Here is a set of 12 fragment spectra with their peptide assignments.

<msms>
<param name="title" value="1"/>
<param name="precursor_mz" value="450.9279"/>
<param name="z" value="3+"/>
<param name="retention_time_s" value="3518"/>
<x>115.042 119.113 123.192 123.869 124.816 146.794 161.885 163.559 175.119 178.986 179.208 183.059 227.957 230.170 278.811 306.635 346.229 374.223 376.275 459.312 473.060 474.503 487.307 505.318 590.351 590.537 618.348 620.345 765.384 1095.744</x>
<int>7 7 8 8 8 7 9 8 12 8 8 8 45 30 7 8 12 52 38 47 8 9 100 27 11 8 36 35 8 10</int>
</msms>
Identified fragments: y1 376.28; y2 505.32; y3 620.35; b2 374.22; b3 487.31; b4 618.35; a2 346.23; a3 459.31; a4 590.35; whole tag 230.17
Assignment: (+229.16)-GSLMIDEK(+229.16) - 99%
Calculated mass: 1349.7630 Da
Precursor neutral mass: 1349.762 Da
Order not shown by the fragments: G1-S2

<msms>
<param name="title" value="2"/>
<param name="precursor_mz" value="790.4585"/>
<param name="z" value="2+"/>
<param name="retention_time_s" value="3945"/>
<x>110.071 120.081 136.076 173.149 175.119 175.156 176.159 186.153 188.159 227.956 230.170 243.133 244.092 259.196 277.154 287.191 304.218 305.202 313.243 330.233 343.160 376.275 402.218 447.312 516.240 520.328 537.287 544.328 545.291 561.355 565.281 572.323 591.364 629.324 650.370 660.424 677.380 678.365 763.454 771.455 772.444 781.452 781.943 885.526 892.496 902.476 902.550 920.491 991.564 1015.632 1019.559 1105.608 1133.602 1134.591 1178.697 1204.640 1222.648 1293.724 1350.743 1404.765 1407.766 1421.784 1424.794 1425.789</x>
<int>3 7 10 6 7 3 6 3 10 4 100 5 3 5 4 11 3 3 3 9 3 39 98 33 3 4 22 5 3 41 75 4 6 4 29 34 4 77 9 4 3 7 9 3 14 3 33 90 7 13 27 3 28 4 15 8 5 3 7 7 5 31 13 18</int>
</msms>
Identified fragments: y1 376.28; y2 447.31; y3 561.36; y4 660.42; y6 902.55; y7 1015.63; y8 1178.70; y9 1293.72; b1 287.19; b2 402.22; b3 565.28; b4 678.37; b6 920.49; b7 1019.56; b8 1133.60; b9 1204.64; y3-NH3 544.33; y5-H2O 771.46; y5-NH3 772.44; y6-NH3 885.53; b6-H2O 902.48; a1 259.20; a3 537.29; a4 650.37; a6 892.50; a7 991.56; a8 1105.61; parent-H2O^2+ 781.45; parent-NH3^2+ 781.94; int. LE 243.13; int. YI 277.15; int. EVN 343.16; Y immonium 136.08; whole tag 230.17
Assignment: (+229.16)-GDYILEVNAK(+229.16) - 99%
Calculated mass: 1578.9023 Da
Precursor neutral mass: 1578.902 Da
Order not shown by the fragments: L5-E6

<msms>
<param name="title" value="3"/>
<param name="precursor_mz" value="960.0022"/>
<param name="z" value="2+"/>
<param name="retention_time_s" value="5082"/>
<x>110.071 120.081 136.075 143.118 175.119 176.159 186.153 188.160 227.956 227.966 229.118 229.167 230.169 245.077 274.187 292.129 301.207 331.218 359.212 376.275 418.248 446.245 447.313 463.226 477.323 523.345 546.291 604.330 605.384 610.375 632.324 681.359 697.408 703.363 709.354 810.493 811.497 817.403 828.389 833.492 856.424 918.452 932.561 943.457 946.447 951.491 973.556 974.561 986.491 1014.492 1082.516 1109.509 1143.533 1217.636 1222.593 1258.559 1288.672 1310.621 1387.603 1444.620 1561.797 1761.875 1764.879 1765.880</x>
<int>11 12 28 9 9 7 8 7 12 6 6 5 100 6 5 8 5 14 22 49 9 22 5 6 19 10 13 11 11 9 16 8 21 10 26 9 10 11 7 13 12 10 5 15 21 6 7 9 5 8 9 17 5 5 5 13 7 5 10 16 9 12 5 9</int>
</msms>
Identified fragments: y1 376.28; y2 523.35; y3 610.38; y4 697.41; y5 810.49; y6 973.56; b1 359.21; b2 446.25; b3 632.32; b4 703.36; b5 817.40; b6 946.45; b7 1109.51; b8 1222.59; a1 331.22; a2 418.25; a3 604.33; a6 918.45; parent-NH3^2+ 951.49; F immonium 120.08; Y immonium 136.08; whole tag 230.17; y5 M+1 811.50
Assignment: (+229.16)-ESWANEYLSSFK(+229.16) - 99%
Calculated mass: 1917.9878 Da
Precursor neutral mass: 1917.990 Da
Order not shown by the fragments: none

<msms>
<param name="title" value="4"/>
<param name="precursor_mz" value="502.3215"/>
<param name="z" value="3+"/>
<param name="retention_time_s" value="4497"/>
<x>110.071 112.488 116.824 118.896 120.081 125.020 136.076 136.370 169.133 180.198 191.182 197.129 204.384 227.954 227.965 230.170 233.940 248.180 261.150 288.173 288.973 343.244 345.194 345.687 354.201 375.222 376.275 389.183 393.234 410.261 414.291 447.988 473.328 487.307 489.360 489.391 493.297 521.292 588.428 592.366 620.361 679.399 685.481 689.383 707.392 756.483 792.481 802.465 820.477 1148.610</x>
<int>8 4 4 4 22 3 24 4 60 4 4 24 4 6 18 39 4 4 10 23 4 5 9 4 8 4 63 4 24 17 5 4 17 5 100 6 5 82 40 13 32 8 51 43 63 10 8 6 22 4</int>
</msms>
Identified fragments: y1 376.28; y2 489.36; y3 588.43; y4 685.48; y4^2+ 343.24; b1 393.23; b2 521.29; b3 620.36; b4 707.39; b5 820.48; b4-H2O 689.38; b5-H2O 802.47; a2 493.30; a3 592.37; a4 679.40; a5 792.48; int. PV-CO 169.13; int. PV 197.13; Y immonium 136.08; whole tag 230.17
Assignment: (+229.16)-YQVSLPVLK(+229.16) - 99%
Calculated mass: 1503.9430 Da
Precursor neutral mass: 1503.943 Da
Order not shown by the fragments: none

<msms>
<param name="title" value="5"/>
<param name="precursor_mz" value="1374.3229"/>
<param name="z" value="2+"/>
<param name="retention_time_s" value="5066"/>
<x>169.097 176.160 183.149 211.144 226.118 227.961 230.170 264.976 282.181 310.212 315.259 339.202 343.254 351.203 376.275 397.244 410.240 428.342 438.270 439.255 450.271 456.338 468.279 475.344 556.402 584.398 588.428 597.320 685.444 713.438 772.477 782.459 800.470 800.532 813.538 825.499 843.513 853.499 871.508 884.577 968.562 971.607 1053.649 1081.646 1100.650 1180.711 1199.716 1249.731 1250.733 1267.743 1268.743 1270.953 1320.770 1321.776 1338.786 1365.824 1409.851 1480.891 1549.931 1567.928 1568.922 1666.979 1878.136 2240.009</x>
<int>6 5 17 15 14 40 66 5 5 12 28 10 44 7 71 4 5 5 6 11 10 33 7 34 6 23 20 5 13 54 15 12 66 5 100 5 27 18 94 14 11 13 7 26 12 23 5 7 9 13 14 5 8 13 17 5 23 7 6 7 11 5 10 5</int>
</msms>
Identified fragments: y1 376.28; y2 475.34; y3 588.43; y5 813.54; y6 884.58; y7 971.61; y8 1100.65; y9 1199.72; y11 1409.85; y12 1480.89; y13 1567.93; y14 1666.98; b1 343.25; b2 456.34; b3 584.40; b4 713.44; b5 800.47; b6 871.51; b7 968.56; b8 1081.65; b9 1180.71; b10 1267.74; b11 1338.79; b5-H2O 782.46; b6-H2O 853.50; b10-H2O 1249.73; b11-H2O 1320.77; a1 315.26; a2 428.34; a3 556.40; a4 685.44; a5 772.48; a6 843.51; a8 1053.65; int. AP 169.10; int. PI-CO 183.15; int. PI 211.14; int. PQ 226.12; int. API 282.18; int. PIV 310.21; int. PQI 339.20; int. PIVS 397.24; int. APQI 410.24; int. PQIV 438.27; int. PLVE 439.26; int. PIVSA 468.28; int. PLVESA 597.32; whole tag 230.17; b10-H2O M+1 1250.73; b10 M+1 1268.74; y13 M+1 1568.92
Assignment: (+229.16)-ILQESAPIVSAPLVESAPQIVK(+229.16) - 99%
Calculated mass: 2746.6250 Da
Precursor neutral mass: 2746.631 Da
Order not shown by the fragments: P12-L13, P18-Q19

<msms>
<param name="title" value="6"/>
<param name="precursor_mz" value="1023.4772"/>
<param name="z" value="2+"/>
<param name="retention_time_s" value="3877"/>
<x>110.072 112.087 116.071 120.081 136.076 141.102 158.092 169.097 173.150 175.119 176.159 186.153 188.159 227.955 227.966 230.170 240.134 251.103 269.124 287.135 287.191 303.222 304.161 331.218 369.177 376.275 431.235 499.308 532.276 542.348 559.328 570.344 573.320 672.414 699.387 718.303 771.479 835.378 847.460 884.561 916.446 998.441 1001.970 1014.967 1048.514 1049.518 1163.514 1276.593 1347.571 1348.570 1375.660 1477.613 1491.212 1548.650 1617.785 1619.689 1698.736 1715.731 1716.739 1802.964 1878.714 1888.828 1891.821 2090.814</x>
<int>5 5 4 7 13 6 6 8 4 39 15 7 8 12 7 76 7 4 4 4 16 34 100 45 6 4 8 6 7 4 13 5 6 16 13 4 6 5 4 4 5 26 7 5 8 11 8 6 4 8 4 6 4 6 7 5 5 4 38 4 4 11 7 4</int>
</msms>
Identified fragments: y1 175.12; y2 304.16; y4 532.28; y7 835.38; y8 998.44; y11 1347.57; y15 1715.73; b1 331.22; b3 499.31; b4 570.34; b5 699.39; b8 1048.51; y1-NH3 158.09; y2-NH3 287.14; a1 303.22; a4 542.35; parent-NH3^2+ 1014.97; int. PA-CO 141.10; int. PA 169.10; int. PAA 240.13; int. YS 251.10; int. PAAE 369.18; R-NH3 immonium 112.09; F immonium 120.08; Y immonium 136.08; whole tag 230.17
Assignment: (+229.16)-TPAAEFSDYSSEIDER - 99%
Calculated mass: 2044.9428 Da
Precursor neutral mass: 2044.940 Da
Order not shown by the fragments: P2-A3, F6-D8, S10-E12, I13-D14

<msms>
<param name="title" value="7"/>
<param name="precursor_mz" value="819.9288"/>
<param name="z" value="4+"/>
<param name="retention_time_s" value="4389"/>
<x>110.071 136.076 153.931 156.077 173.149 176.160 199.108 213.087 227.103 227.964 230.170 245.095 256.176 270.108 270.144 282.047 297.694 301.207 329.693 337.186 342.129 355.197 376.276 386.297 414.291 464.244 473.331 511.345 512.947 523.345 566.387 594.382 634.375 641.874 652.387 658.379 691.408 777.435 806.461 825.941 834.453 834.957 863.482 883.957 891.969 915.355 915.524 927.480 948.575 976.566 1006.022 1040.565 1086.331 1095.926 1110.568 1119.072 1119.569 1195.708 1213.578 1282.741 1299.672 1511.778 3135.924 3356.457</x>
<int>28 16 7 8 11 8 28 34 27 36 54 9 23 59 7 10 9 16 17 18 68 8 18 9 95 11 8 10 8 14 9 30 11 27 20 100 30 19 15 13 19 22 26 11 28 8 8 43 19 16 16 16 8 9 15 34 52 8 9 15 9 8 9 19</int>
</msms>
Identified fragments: y1 376.28; y2 523.35; y3 652.39; y6 1195.71; y7 1282.74; y7^2+ 641.87; y8^2+ 691.41; y10^2+ 777.44; y11^2+ 834.45; y12^2+ 891.97; y14^2+ 1006.02; y16^2+ 1119.07; b1 301.21; b2 414.29; b3 511.35; b4 658.38; b7 927.48; b8 1040.57; y3-H2O 634.38; y11-NH3^2+ 825.94; y16-NH3^2+ 1110.57; b4-CH4SO 594.38; b6-CH4SO 806.46; b7-CH4SO 863.48; b8-CH4SO 976.57; a2 386.30; int. PE-CO 199.11; int. PD 213.09; int. PE 227.10; int. PM(+15.99) 245.10; int. PDG 270.11; int. PED 342.13; whole tag 230.17; y11^2+ M+1 834.96; y16^2+ M+1 1119.57
Assignment: (+229.16)-ALPM(+15.99)PDGLPEDIDNGDVSAK(+229.16)DEFK(+229.16) - 99%
Calculated mass: 3275.6840 Da
Precursor neutral mass: 3275.686 Da
Order not shown by the fragments: P5-G7, P9-E10, D11-I12, G15-D16, A19-D21

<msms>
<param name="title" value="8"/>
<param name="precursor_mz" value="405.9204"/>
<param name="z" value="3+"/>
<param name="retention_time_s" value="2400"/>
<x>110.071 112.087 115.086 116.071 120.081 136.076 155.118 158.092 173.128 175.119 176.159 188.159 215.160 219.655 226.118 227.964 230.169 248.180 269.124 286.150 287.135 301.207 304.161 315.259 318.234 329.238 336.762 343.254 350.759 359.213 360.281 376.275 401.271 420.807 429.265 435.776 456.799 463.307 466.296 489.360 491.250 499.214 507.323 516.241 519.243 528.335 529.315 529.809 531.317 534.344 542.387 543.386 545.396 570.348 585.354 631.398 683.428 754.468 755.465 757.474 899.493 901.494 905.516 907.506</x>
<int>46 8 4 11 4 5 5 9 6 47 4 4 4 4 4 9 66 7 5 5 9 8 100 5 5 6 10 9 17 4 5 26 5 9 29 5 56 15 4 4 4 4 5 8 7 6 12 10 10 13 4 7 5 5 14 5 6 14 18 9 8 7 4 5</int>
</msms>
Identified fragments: y1 376.28; y2 463.31; y3 534.34; y4 631.40; b1 301.21; b2 429.27; b3 528.34; b4 585.35; a2 401.27; whole tag 230.17
Assignment: (+229.16)-AQVGPASK(+229.16) - 99%
Calculated mass: 1214.7389 Da
Precursor neutral mass: 1214.739 Da
Order not shown by the fragments: none

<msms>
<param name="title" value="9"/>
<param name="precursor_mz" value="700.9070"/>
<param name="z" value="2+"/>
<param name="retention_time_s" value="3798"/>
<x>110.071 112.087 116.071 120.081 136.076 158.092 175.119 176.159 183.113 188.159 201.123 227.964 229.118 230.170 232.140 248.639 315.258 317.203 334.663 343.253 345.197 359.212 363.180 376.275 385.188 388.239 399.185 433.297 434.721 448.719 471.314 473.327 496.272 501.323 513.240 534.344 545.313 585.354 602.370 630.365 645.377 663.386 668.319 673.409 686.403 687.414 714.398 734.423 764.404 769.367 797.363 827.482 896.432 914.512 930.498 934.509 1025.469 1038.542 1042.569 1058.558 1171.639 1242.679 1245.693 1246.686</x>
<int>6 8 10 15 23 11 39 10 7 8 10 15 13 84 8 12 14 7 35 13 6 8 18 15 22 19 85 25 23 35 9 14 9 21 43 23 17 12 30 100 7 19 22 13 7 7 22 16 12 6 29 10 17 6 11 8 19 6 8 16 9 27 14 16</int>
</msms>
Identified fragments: y1 175.12; y6 687.41; y8 930.50; y9 1058.56; b1 343.25; b2 471.31; b3 585.35; b4 714.40; b5 827.48; b6 914.51; b7 1042.57; y1-NH3 158.09; a1 315.26; a4 686.40; R-NH3 immonium 112.09; whole tag 230.17
Assignment: (+229.16)-LQNEISQIAR - 90%
Calculated mass: 1399.7986 Da
Precursor neutral mass: 1399.799 Da
Order not shown by the fragments: I8-A9

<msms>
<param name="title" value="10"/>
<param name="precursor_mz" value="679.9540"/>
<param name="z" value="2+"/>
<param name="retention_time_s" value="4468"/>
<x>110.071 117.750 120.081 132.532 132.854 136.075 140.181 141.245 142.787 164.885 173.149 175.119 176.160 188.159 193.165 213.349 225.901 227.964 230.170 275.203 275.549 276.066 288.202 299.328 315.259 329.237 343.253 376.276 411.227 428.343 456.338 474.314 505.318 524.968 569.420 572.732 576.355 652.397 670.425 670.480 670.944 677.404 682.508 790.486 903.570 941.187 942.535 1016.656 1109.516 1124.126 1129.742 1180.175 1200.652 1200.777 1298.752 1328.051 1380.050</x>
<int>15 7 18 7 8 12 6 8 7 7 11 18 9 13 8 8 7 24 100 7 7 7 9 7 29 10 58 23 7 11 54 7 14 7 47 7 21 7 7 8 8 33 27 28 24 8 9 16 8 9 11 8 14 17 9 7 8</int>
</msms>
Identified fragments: y1 376.28; y2 505.32; y3 576.36; y4 677.40; y5 790.49; y6 903.57; y7 1016.66; b1 343.25; b2 456.34; b3 569.42; b4 682.51; a1 315.26; a2 428.34; parent-H2O^2+ 670.94; whole tag 230.17
Assignment: (+229.16)-LILITAEK(+229.16) - 99%
Calculated mass: 1357.8950 Da
Precursor neutral mass: 1357.893 Da
Order not shown by the fragments: none

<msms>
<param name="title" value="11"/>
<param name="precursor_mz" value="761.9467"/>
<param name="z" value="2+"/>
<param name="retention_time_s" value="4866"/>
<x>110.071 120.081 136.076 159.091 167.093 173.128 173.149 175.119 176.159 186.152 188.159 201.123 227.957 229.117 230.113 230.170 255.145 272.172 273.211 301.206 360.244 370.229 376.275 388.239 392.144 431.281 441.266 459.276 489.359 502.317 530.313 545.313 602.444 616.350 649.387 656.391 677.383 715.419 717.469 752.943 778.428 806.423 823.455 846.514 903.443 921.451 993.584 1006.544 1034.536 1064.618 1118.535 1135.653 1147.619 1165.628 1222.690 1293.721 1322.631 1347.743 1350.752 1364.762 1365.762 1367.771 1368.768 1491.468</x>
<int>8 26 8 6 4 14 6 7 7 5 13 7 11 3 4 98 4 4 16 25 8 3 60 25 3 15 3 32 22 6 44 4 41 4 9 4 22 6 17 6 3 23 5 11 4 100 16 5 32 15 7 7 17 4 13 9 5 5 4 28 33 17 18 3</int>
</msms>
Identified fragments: y1 376.28; y2 489.36; y3 602.44; y4 717.47; y5 846.51; y6 993.58; y7 1064.62; y8 1135.65; y9 1222.69; b1 301.21; b2 388.24; b3 459.28; b4 530.31; b5 677.38; b6 806.42; b7 921.45; b8 1034.54; b9 1147.62; b2-H2O 370.23; b3-H2O 441.27; b7-H2O 903.44; a1 273.21; a2 360.24; a3 431.28; a4 502.32; a5 649.39; a6 778.43; a8 1006.54; parent-H2O^2+ 752.94; int. DL-CO 201.12; int. DL 229.12; int. SAA 230.11; int. FED 392.14; F immonium 120.08; whole tag 230.17
Assignment: (+229.16)-ASAAFEDLLK(+229.16) - 99%
Calculated mass: 1521.8808 Da
Precursor neutral mass: 1521.879 Da
Order not shown by the fragments: none

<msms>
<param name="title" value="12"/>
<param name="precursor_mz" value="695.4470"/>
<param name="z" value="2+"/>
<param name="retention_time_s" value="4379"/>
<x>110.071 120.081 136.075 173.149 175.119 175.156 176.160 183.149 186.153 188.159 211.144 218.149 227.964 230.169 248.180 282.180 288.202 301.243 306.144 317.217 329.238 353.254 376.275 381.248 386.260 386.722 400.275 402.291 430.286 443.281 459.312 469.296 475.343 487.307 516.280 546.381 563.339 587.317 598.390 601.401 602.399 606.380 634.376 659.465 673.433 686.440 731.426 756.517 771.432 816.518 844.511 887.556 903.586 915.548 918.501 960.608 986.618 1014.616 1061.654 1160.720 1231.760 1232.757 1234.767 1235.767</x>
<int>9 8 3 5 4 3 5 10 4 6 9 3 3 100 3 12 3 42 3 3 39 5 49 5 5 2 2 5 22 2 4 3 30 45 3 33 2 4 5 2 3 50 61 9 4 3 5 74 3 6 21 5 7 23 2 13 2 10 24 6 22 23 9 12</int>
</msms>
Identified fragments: y1 376.28; y2 475.34; y3 546.38; y4 659.47; y5 756.52; y6 903.59; y7 960.61; y8 1061.65; b1 329.24; b2 430.29; b3 487.31; b4 634.38; b5 731.43; b6 844.51; b7 915.55; b8 1014.62; b3-H2O 469.30; a1 301.24; a2 402.29; a3 459.31; a4 606.38; a6 816.52; a7 887.56; a8 986.62; parent-H2O^2+ 686.44; int. PL-CO 183.15; int. PL 211.14; int. PLA 282.18; int. TGF 306.14; int. PLAV 381.25; F immonium 120.08; whole tag 230.17
Assignment: (+229.16)-VTGFPLAVK(+229.16) - 99%
Calculated mass: 1388.8797 Da
Precursor neutral mass: 1388.879 Da
Order not shown by the fragments: none

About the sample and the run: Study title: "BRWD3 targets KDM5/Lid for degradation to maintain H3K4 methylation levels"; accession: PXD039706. Sample organism: Drosophila melanogaster. Experimental condition: material: embryos; time: 18-24 h after egg laying; extract: anti-HA immunoprecipitation; mixed conditions: BRWD3-HA IP and Oregon-R control IP, 3 replicates each. Cleaved with trypsin. Precursors were fragmented using HCD; instrument: Orbitrap Fusion.